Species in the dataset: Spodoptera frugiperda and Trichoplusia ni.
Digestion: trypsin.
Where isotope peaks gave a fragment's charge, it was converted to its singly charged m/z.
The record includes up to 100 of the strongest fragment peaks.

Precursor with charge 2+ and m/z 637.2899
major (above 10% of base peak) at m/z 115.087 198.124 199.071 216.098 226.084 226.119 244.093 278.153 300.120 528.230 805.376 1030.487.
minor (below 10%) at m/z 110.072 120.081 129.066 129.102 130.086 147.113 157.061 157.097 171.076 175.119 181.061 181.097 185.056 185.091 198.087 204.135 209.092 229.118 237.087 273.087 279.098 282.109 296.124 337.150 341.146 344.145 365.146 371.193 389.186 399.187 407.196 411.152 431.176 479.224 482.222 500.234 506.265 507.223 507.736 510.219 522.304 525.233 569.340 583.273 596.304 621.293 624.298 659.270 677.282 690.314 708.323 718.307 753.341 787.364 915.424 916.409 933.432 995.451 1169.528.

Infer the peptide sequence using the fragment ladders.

The precursor sits at m/z 637.2899 with charge 2+, so the neutral mass is 1272.565 Da.

y-ion series, C-terminus onward, starting at 19.018 (water plus a proton):
y1 147.113: +128.095 = K
y2 278.153: +131.040 = M
y3 407.196: +129.043 = E
y4 506.265: +99.069 = V
y5 621.293: +115.028 = D
y6 708.323: +87.030 = S
y7 805.376: +97.053 = P
y8 933.432: +128.056 = Q
y9 1030.487: +97.055 = P
From: last y ion; to: whole peptide (MH+); difference: 243.09 = a gap that fits D + Q, or E + N, or G + W (order open)

b ions, from the N-terminus, starting at a proton (1.007):
b2 244.093: +243.086 = a gap that fits D + Q, or E + N, or G + W (order open)
b3 341.146: +97.053 = P

These steps get as far as [243.086 Da]PQPSDVEMK, leaving the gaps open.

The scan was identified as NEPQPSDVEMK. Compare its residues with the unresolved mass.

243.086 = NE (calculated 243.086)
Peptide mass: 1272.566 Da (calculated).

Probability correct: 99%
Ion assignments: 129.102 y1-18 | 130.086 y1-17 | 147.113 y1 | 157.097 internal PS-28 | 185.091 internal PS | 198.124 internal PQ-28 | 216.098 a2 | 226.084 b2-18 | 226.119 internal PQ | 229.118 internal VE | 244.093 b2 | 278.153 y2 | 282.109 internal PSD-18 | 300.120 internal PSD | 341.146 b3 | 344.145 internal DVE | 389.186 y3-18 | 399.187 internal PSDV | 407.196 y3 | 431.176 internal SDVE | 506.265 y4 | 525.233 internal PQPSD | 528.230 internal PSDVE | 621.293 y5 | 624.298 internal PQPSDV | 659.270 internal PSDVEM | 690.314 y6-18 | 708.323 y6 | 787.364 y7-18 | 805.376 y7 | 915.424 y8-18 | 916.409 y8-17 | 933.432 y8 | 1030.487 y9